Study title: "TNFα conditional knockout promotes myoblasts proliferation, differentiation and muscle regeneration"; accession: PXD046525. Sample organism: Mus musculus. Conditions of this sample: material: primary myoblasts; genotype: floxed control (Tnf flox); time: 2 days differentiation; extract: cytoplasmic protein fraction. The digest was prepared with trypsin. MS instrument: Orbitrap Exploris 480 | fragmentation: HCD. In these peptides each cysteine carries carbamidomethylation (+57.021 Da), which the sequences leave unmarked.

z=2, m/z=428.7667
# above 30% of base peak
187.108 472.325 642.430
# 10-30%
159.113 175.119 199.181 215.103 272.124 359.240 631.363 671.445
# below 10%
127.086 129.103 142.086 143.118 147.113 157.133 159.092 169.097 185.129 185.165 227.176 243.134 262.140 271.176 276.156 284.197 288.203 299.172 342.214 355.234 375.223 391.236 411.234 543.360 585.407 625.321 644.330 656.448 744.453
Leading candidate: EAALIALR
Probability correct: 99%
Mods: none | Molecular formula: C38H69N11O11 | Share of listed intensity explained: 21% | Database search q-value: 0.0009 | From protein: Serine/threonine-protein kinase 36 (Stk36, Q69ZM6) | Protein positions: 1252-1259 | Neutral mass: 855.519 Da | Order not shown by the fragments: E1-A2
Fragment ions: 175.119 [y1], 271.176 [y2-NH3], 272.124 [b3], 288.203 [y2], 342.214 [y3-NH3], 359.240 [y3], 472.325 [y4], 585.407 [y5], 656.448 [y6]